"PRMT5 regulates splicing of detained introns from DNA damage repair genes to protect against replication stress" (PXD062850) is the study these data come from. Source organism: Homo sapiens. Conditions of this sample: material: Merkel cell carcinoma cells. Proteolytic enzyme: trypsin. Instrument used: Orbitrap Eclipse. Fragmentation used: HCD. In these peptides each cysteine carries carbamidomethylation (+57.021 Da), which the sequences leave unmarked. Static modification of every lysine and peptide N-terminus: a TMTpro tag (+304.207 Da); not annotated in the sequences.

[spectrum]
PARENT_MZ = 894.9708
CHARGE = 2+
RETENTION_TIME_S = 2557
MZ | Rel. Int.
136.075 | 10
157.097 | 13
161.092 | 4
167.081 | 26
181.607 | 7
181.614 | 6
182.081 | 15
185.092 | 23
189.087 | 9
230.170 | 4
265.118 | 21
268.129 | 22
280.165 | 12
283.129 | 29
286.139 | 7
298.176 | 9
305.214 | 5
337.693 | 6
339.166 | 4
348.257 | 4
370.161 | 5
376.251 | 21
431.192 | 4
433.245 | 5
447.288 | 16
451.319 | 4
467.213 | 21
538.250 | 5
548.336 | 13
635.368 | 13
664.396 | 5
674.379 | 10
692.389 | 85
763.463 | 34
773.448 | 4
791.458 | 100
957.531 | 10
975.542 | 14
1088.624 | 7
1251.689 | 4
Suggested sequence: AATSGVPSIYAPSTY - 99%
Molecular formula: C75[13C]7H126N16[15N]2O26; Explained intensity: 93%; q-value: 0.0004; Species: Homo sapiens; Observed mass: 1787.927 Da; Order not fixed by the main ion series: P7-S8
Peak annotations: 182.081 y1 +Y, 283.129 y2 +T, 370.161 y3 +S, 467.213 y4 +P, 538.250 y5 +A, 376.251 b1 +A, 447.288 b2 +A, 548.336 b3 +T, 635.368 b4 +S, 692.389 b5 +G, 791.458 b6 +V, 975.542 b8 +PS, 1088.624 b9 +I, 1251.689 b10 +Y, 265.118 y2-H2O, 674.379 b5-H2O, 773.448 b6-H2O, 957.531 b8-H2O, 348.257 a1, 664.396 a5, 763.463 a6, 157.097 GV internal, 161.092 TS-CO internal, 167.081 PS-H2O internal, 185.092 PS internal, 189.087 TS internal, 268.129 PST-H2O internal, 280.165 PSI-H2O internal, 286.139 PST internal, 298.176 PSI internal, 136.075 Y immonium, 305.214 cleaved tag